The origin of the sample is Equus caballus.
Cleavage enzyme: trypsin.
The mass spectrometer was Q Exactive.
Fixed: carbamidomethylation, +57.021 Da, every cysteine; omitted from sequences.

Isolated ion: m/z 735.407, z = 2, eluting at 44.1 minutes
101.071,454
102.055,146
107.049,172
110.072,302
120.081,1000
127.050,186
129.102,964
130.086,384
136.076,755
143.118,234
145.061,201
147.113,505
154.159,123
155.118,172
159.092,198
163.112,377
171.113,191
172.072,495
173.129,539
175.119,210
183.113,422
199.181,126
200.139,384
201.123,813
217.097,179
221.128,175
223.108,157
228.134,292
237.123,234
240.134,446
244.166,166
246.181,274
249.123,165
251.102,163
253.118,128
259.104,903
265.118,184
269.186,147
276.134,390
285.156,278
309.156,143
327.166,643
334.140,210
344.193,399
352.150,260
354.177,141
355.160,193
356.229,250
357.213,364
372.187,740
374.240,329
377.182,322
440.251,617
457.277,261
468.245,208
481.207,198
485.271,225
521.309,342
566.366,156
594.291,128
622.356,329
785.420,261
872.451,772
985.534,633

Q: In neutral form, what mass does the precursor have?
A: 1468.799 Da = 2 × (m/z − 1.00728).

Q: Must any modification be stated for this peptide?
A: None to report.

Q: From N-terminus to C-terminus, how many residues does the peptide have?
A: 13 amino acid residues.

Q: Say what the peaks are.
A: immonium F (120.081), y1-H2O+ (129.102), internal-SGN (259.104), b2+ (201.123), y7+ (872.451), immonium Y (136.076), b4+ (372.187), y8+ (985.534), a2+ (173.129), y1+ (147.113), internal-GN (172.072), immonium Q (101.071), b3-H2O+ (240.134), b2-H2O+ (183.113), a4+ (344.193), internal-FQ (276.134), y1-NH3+ (130.086), internal-NI-CO (200.139), y3-NH3+ (357.213), y4+ (521.309), y3+ (374.240), y5+ (622.356), internal-TFQ (377.182), internal-NI (228.134), internal-GNI (285.156), y2+ (246.181), a5+ (457.277), y6+ (785.420), internal-SYT (352.150), y3-H2O+ (356.229), internal-YT-CO (237.123), b5+ (485.271), internal-SYT-H2O (334.140), b5-NH3+ (468.245), internal-SG (145.061), b4-NH3+ (355.160), internal-SG-H2O (127.050), internal-YT (265.118), internal-TF-CO (221.128), internal-TF (249.123), internal-SY (251.102), internal-SY-CO (223.108), b4-H2O+ (354.177)

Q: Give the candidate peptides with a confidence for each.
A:
* LSGNILSYTFQVK: 0.99

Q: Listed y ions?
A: y1, y2, y3, y4, y5, y6, y7 and y8.

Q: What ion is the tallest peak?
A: m/z 120.081 is identified as immonium F, representing the immonium ion of phenylalanine.

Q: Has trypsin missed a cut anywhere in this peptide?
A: It has none.